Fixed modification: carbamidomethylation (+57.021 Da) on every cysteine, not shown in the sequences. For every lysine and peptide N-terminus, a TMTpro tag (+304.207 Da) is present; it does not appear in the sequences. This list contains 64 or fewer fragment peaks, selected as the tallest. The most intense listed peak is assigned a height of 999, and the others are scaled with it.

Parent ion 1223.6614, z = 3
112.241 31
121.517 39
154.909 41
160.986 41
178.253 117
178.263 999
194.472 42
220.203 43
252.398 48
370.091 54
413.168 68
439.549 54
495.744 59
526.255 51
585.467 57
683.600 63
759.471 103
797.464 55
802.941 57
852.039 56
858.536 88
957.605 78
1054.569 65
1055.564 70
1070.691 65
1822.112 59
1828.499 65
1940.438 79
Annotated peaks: 759.471 [b4], 858.536 [b5], 957.605 [b6], 1055.564 [y11 isotope], 1054.569 [y11], 1070.691 [b7]
Hits:
1. VLNQVVLPGEELVLPDHEDVDGLGGAGEQPLR 60%
Neutral mass: 3667.962 Da

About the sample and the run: This one is from Mus musculus. Sample conditions: material: heart. Proteins were cut into peptides with trypsin. MS/MS on Orbitrap Fusion Lumos, fragmentation by HCD.